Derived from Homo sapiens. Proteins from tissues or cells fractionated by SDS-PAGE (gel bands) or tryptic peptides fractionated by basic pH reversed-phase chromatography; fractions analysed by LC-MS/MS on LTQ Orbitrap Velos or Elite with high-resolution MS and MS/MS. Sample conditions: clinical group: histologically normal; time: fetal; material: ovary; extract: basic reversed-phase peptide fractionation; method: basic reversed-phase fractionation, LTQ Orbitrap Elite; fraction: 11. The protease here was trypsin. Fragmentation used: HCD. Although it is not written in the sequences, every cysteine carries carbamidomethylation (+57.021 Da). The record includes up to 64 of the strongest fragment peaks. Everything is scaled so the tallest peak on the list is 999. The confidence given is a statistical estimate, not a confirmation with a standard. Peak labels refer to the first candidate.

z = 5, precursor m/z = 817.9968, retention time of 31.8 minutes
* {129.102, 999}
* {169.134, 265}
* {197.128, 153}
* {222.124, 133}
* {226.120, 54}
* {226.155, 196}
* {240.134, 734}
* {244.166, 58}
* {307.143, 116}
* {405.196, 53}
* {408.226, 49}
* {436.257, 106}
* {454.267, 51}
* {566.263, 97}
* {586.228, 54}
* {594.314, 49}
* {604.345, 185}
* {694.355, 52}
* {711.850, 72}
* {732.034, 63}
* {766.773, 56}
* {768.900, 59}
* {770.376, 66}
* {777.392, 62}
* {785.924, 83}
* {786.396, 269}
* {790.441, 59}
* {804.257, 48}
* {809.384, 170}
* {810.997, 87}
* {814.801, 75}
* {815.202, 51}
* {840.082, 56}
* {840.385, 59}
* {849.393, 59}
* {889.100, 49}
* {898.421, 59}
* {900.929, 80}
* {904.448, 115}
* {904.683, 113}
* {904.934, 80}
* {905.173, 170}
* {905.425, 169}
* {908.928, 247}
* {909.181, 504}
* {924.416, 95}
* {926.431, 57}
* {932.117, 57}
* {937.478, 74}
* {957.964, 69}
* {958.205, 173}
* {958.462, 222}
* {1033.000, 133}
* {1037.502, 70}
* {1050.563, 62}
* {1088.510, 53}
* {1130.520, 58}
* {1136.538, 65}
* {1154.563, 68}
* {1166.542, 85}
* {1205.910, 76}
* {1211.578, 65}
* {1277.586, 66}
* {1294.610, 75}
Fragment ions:
- 307.143: y(2) +CK
- 566.263: y(5) +SAT
- 694.355: y(6) +K
- 809.384: y(7) +D
- 405.196: y(7)^2+
- 924.416: y(8) +D
- 1037.502: y(9) +L
- 1166.542: y(10) +E
- 1294.610: y(11) +Q
- 904.448: y(16)^2+
- 1033.000: y(18)^2+ +EQ
- 1154.563: y(20)^2+ +DK
- 1136.538: y(29)^3+
- 1211.578: y(31)^3+ +PK
- 454.267: b(4)
- 1050.563: b(9)
- 711.850: b(12)^2+ +NEE
- 129.102: y(1)-H2O
- 1277.586: y(11)-NH3
- 240.134: b(2)-H2O
- 436.257: b(4)-H2O
- 790.441: b(7)-NH3
Assignment: EKPVPKQNENEEENLDKEQTGNLKQELDDKSATCK (probable)
Monoisotopic mass: 4084.9495 Da | From protein: ATP-dependent RNA helicase DDX24 (DDX24, Q9GZR7) | Position in protein: 347-381 | Neutral mass: 4084.948 Da